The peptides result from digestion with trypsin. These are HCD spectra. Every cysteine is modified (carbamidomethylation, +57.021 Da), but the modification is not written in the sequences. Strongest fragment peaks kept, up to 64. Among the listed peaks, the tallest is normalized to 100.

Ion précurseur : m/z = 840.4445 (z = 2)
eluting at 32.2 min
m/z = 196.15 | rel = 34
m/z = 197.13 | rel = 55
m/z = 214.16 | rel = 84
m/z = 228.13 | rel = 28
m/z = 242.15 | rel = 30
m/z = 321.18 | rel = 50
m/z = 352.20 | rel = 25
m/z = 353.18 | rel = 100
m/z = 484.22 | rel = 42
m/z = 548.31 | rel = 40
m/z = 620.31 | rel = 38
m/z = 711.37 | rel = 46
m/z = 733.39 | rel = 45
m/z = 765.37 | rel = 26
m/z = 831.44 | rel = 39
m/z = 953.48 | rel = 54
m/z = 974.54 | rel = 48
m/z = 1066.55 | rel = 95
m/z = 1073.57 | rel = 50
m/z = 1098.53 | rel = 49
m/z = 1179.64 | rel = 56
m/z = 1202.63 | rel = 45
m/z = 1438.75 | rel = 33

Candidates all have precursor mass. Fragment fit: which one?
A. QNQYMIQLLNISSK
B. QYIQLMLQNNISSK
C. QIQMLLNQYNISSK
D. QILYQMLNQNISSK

Final answer: C, QIQMLLNQYNISSK. Matches (b and y ions) = 2 for A, 2 for B, 8 for C and 4 for D.

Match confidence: confident
Peak labels: a2 at 214.16 | LN internal at 228.13 | b2 at 242.15 | y3 at 321.18 | b3-H2O at 352.20 | b3-NH3 at 353.18 | b4-NH3 at 484.22 | y5 at 548.31 | y6 at 711.37 | precursor-H2O 2+ at 831.44 | y8 at 953.48 | y9 at 1066.55 | y10 at 1179.64 | y12 at 1438.75